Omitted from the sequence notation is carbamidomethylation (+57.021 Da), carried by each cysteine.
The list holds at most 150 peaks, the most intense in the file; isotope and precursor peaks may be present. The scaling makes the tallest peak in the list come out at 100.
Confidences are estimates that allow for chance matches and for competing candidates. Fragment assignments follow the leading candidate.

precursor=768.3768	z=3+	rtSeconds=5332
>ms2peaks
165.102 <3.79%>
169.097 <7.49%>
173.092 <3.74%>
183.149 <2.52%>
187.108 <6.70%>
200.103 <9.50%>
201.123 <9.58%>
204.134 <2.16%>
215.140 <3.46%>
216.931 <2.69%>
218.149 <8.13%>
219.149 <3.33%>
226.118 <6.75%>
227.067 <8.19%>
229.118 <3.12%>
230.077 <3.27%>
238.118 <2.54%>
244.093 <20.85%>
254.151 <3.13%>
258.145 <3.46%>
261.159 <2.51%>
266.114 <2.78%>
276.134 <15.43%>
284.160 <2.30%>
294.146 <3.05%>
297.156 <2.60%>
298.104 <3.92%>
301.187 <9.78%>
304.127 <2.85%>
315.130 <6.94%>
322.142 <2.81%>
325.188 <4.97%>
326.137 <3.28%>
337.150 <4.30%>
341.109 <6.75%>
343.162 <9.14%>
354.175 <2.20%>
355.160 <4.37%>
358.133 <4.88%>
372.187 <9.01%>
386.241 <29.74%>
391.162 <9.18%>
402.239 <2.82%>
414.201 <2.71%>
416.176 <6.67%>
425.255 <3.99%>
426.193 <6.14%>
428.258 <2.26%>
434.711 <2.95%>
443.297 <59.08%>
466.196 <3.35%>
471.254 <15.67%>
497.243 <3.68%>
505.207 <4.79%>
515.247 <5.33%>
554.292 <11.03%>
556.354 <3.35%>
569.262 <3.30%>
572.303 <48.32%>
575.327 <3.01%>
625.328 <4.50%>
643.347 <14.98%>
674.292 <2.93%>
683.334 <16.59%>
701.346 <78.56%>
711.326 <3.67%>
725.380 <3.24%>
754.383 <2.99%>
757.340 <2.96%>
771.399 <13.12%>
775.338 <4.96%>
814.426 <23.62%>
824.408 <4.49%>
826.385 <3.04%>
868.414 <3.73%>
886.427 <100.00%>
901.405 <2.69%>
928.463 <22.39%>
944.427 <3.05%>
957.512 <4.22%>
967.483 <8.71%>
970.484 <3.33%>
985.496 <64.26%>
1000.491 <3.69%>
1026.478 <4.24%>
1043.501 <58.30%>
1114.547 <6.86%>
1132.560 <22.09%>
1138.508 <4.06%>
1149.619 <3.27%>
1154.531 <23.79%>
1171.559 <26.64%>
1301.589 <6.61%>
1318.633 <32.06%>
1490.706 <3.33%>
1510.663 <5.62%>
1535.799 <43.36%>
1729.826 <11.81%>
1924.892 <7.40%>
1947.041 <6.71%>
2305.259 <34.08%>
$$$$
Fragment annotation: 218.149 is y2+, 386.241 is y4+, 701.346 is y7+, 814.426 is y8+, 928.463 is y9+, 1043.501 is y10+, 1171.559 is y11+, 1318.633 is y12+, 372.187 is b3+, 471.254 is b4+, 572.303 is b5+, 643.347 is b6+, 771.399 is b7+, 886.427 is b8+, 985.496 is b9+, 1132.560 is b10+, 201.123 is y2-NH3+, 683.334 is y7-H2O+, 1026.478 is y10-NH3+, 1154.531 is y11-NH3+, 1301.589 is y12-NH3+, 226.118 is b2-H2O+, 354.175 is b3-H2O+, 355.160 is b3-NH3+, 554.292 is b5-H2O+, 625.328 is b6-H2O+, 868.414 is b8-H2O+, 434.711 is b8-H2O++, 967.483 is b9-H2O+, 1114.547 is b10-H2O+, 169.097 is int PA, 173.092 is int TA, 200.103 is int AQ, 230.077 is int DN, 244.093 is int DQ, 276.134 is int FQ, 297.156 is int GPAA, 315.130 is int AQD, 343.162 is int DQV, 358.133 is int QDN, 391.162 is int FQD, 414.201 is int AQDV, 416.176 is int TAQD, 505.207 is int FQDN
What it could be:
* KDQVTAQDVFQDNIEEGPAAK | 99%
Formula: C98H155N27O37 | Monoisotopic mass: 2302.1077 Da | Cleavages seen: 14 of 20 | Protein's organism: Rattus norvegicus | Order taken from the database: K1-Q3, E15-G17, P18-A19, A20-K21

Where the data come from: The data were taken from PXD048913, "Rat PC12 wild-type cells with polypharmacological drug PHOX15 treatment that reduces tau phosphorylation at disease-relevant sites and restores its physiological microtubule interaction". This one is from Rattus norvegicus. The protease here was trypsin. The instrument in this experiment was Q Exactive.